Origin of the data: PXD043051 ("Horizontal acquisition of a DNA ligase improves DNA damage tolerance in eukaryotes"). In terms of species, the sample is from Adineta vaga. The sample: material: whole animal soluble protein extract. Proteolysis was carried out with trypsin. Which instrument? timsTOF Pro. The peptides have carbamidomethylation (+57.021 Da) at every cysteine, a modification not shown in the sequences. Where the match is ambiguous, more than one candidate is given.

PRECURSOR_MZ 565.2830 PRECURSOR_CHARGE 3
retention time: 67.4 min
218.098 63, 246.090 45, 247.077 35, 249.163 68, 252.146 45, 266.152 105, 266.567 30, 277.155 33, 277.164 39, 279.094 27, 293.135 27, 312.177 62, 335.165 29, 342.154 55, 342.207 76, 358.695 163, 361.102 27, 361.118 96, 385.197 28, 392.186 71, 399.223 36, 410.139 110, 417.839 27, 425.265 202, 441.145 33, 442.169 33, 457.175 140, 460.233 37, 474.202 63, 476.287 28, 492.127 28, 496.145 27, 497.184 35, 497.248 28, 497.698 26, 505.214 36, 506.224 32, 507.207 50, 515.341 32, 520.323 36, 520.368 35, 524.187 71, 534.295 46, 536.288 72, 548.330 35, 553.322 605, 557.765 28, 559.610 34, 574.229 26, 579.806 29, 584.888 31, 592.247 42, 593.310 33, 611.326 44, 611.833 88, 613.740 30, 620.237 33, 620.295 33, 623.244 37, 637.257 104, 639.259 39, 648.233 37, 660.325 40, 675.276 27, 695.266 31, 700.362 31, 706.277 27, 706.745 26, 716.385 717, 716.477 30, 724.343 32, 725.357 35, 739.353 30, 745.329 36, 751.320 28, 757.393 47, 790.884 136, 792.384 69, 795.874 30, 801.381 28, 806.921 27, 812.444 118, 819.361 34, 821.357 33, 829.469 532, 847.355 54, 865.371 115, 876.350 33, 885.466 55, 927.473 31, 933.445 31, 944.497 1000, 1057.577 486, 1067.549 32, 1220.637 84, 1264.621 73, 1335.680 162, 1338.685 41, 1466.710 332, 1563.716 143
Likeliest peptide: LNMDYIDLYQIHR, very strong, 99%
Chemical formula: C76H116N20O22S | Calculated monoisotopic mass: 1692.8294 Da | Backbone bonds with an ion: 11 of 12 | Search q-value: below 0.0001 | Observed mass: 1692.827 Da | Order taken from the database: H12-R13
Fragment matches: 312.177 [y2], 425.265 [y3], 553.322 [y4], 277.164 [y4++], 716.385 [y5], 358.695 [y5++], 829.469 [y6], 944.497 [y7], 1057.577 [y8], 1220.637 [y9], 1335.680 [y10], 1466.710 [y11], 790.884 [y12++], 474.202 [b4], 637.257 [b5], 865.371 [b7], 536.288 [y4-NH3], 812.444 [y6-NH3], 927.473 [y7-NH3], 725.357 [y11-NH3++], 1563.716 [y12-NH3], 342.154 [b3-NH3], 457.175 [b4-NH3], 620.237 [b5-NH3], 847.355 [b7-H2O], 559.610 [precursor-NH3+++], 218.098 [NM-CO internal], 246.090 [NM internal], 247.077 [MD internal], 277.155 [YI internal], 361.118 [NMD internal], 410.139 [MDY internal], 507.207 [DYID internal]